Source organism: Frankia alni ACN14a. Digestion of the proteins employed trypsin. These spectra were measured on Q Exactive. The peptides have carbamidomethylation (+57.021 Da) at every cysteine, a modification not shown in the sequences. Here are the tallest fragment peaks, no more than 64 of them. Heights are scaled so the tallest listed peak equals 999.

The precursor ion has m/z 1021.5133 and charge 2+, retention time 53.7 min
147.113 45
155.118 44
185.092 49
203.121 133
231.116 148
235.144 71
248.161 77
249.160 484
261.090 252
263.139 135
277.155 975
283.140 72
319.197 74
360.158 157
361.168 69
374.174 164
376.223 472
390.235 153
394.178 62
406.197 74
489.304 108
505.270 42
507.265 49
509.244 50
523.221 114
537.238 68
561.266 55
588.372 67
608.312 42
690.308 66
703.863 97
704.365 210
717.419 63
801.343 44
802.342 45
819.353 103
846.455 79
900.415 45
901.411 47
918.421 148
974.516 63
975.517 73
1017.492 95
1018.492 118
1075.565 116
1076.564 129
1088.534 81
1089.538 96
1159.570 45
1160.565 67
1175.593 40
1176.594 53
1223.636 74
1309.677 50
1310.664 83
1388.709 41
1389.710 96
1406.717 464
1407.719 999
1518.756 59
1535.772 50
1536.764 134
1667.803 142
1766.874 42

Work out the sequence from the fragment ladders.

From precursor m/z 1021.5133 and charge 2+, the neutral mass comes to 2041.012 Da.

Start at 19.018 (water plus a proton) and follow the y series from the C-terminus:
y1 147.113: +128.095 = K
y2 248.161: +101.048 = T
y3 319.197: +71.036 = A
y4 390.235: +71.038 = A
y5 489.304: +99.069 = V
y6 588.372: +99.068 = V
y7 717.419: +129.047 = E
y8 846.455: +129.036 = E
y9 974.516: +128.061 = Q
y10 1075.565: +101.049 = T
y12 1309.677: +234.112 = possibly A + Y, or F + S, or H + P
y13 1406.717: +97.040 = P
y14 1535.772: +129.055 = E
Spacing between the final y ion and MH+: 506.25 = residues left unassigned

b ions, from the N-terminus, starting at a proton (1.007):
b2 277.155: +276.148 = possibly L/I + Y
b3 376.223: +99.068 = V
b4 507.265: +131.042 = M

Putting the steps together: (276.148 Da)VMEP(234.112 Da)TQEEVVAATK. This is not a full sequence.

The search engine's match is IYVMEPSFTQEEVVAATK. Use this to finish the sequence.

276.148 Da is IY, whose residues add up to 276.147.
234.112 Da is SF, whose residues add up to 234.100.
The peptide's calculated mass is 2041.008 Da.

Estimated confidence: firm
What each peak is: 147.113 is y1 | 185.092 is internal PS | 203.121 is internal VM-28 | 231.116 is internal VM | 235.144 is internal YV-28 | 248.161 is y2 | 249.160 is a2 | 261.090 is internal ME | 263.139 is internal YV | 277.155 is b2 | 319.197 is y3 | 360.158 is internal VME | 376.223 is b3 | 390.235 is y4 | 394.178 is internal YVM | 489.304 is y5 | 507.265 is b4 | 523.221 is internal YVME | 561.266 is internal PSFTQ | 588.372 is y6 | 690.308 is internal PSFTQE | 703.863 is y13^2 | 717.419 is y7 | 846.455 is y8 | 974.516 is y9 | 975.517 is y9 13C | 1075.565 is y10 | 1076.564 is y10 13C | 1309.677 is y12 | 1388.709 is y13-18 | 1406.717 is y13 | 1535.772 is y14